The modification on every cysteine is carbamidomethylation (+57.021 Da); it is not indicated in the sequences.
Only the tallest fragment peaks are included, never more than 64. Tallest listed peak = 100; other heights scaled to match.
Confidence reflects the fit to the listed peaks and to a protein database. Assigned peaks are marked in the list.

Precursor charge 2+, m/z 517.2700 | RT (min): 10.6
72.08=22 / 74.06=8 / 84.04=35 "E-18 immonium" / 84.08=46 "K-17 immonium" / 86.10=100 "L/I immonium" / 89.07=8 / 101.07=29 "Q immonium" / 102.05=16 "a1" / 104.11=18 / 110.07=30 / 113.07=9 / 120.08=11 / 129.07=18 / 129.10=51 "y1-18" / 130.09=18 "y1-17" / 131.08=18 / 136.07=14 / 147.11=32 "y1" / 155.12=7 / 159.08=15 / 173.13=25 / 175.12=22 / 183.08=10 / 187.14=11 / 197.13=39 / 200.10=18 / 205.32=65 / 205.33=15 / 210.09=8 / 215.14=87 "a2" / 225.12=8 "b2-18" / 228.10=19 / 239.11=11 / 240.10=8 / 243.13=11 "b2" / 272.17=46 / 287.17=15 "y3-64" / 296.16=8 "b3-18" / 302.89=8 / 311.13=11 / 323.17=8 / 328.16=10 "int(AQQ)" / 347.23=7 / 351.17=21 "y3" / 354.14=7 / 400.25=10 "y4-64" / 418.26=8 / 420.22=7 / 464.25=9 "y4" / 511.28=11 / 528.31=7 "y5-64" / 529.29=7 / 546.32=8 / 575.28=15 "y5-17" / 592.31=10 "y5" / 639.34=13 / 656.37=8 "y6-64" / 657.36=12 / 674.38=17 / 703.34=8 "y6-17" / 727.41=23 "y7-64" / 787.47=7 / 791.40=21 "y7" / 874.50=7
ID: EIAQQLGM(ox)K - very high, 99%
Elemental formula: C43H76N12O15S | Precursor error: -1.9 ppm | Share of listed intensity explained: 49% | Bonds covered: 5 of 8 | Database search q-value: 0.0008 | Organism: Mus musculus

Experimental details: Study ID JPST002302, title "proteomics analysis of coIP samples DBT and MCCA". The specimen is from Mus musculus. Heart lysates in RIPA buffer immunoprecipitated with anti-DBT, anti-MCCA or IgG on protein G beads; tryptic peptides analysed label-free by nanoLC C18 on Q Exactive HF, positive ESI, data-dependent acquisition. The sample: treatment: anti-DBT antibody pull-down. Digestion enzyme: trypsin. Ion dissociation was performed by HCD.